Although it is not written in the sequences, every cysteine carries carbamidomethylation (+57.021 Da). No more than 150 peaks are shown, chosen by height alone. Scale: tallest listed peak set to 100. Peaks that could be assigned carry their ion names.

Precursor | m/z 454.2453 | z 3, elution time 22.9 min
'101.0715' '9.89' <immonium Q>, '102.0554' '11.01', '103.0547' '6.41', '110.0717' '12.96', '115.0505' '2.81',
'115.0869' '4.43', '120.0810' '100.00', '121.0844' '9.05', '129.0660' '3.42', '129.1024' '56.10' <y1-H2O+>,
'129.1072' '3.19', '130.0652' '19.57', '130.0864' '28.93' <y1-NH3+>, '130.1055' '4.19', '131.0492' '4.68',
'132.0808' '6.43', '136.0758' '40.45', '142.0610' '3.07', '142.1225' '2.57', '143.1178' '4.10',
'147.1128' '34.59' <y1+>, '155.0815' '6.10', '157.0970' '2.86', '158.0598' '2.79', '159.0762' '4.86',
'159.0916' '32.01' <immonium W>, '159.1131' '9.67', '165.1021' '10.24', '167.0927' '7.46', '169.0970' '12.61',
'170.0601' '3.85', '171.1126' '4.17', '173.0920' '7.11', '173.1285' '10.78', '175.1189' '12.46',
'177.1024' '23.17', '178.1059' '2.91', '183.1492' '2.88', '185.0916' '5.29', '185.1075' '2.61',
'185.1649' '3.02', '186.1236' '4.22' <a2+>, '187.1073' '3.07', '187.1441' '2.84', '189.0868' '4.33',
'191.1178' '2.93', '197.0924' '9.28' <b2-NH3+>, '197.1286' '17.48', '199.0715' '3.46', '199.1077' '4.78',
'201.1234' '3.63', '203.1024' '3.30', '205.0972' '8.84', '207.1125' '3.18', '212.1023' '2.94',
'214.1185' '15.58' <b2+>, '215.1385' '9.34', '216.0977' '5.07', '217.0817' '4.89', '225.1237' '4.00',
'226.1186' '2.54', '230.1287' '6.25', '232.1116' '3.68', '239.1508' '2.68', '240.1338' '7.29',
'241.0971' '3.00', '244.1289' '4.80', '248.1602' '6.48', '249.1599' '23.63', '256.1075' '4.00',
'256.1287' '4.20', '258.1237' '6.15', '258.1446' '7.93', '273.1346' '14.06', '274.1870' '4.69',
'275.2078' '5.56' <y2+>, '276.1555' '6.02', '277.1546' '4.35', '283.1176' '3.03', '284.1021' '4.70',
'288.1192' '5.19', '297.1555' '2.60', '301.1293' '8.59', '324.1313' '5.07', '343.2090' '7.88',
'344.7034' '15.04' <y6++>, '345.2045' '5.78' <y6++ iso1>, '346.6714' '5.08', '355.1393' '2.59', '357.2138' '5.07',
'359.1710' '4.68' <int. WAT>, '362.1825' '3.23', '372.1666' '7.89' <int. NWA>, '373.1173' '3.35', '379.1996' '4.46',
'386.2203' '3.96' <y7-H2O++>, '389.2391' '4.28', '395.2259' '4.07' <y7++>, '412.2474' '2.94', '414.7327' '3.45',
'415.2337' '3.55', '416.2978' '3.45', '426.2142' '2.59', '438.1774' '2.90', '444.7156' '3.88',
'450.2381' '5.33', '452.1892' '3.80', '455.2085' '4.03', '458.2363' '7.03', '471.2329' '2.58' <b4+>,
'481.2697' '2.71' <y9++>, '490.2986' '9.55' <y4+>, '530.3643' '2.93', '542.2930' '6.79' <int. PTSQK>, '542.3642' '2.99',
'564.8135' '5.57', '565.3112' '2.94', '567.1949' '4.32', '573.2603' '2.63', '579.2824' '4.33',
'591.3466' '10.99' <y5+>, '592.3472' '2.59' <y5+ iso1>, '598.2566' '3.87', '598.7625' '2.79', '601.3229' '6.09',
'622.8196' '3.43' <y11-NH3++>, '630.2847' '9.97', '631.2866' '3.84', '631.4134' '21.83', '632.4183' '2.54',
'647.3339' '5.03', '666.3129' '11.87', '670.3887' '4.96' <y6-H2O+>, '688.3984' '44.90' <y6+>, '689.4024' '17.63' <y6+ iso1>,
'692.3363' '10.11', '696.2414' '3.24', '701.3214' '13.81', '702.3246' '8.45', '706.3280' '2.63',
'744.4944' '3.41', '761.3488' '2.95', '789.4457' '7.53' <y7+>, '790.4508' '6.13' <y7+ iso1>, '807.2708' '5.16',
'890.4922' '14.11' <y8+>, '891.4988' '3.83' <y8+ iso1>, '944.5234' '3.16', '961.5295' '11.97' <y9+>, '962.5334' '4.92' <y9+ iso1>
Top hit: VNWATTPTSQKK
Est. probability: 99%
Competing matches: n/a
Bonds covered: 9 of 11
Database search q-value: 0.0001
Neutral mass: 1359.714 Da

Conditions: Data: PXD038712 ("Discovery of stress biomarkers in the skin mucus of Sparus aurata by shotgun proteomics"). Organism: Sparus aurata. Recorded for this sample: material: skin mucus; treatment: hypoxia. Proteins were cut into peptides with trypsin. Instrument = Q Exactive.